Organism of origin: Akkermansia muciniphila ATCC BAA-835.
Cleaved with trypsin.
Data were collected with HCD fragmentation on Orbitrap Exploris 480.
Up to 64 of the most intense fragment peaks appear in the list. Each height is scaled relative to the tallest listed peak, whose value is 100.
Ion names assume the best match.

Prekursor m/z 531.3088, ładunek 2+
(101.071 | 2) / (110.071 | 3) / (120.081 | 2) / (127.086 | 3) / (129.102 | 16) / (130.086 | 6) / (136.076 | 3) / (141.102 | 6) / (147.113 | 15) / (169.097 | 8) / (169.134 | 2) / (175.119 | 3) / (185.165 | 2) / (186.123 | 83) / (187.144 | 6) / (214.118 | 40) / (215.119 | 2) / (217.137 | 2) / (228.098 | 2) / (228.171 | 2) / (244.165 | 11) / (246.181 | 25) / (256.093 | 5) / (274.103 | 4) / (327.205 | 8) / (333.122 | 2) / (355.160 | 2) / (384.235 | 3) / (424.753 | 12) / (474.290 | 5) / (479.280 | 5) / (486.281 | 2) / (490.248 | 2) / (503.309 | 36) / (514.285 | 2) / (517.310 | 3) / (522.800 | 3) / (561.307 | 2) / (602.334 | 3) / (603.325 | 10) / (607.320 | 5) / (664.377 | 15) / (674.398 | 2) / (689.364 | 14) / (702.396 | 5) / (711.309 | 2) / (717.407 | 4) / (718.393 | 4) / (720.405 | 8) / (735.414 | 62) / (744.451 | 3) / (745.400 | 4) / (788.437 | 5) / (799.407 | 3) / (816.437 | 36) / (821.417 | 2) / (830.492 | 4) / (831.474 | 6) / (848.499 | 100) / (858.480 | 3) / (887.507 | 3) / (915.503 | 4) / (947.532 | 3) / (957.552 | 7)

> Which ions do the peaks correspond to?
147.11: y1 +K, 246.18: y2 +V, 517.31: y4 +RD, 664.38: y5 +F, 735.41: y6 +A, 848.50: y7 +I, 424.75: y7++, 474.29: y8++ +V, 214.12: b2 +NV, 327.21: b3 +I, 816.44: b7, 915.50: b8 +V, 129.10: y1-H2O, 130.09: y1-NH3, 228.17: y2-H2O, 717.41: y6-H2O, 718.39: y6-NH3, 830.49: y7-H2O, 831.47: y7-NH3, 799.41: b7-NH3, 186.12: a2, 887.51: a8, 522.80: prec-NH3++, 120.08: imm. F

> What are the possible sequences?
NVIAFRDVK (secure)
Likely co-fragmented peptide: DGTVSGGMIPK, charge 2, m/z 531.27; its peaks: 244.17: y2, 274.10: b3, 602.33: y6, 689.36: y7, 788.44: y8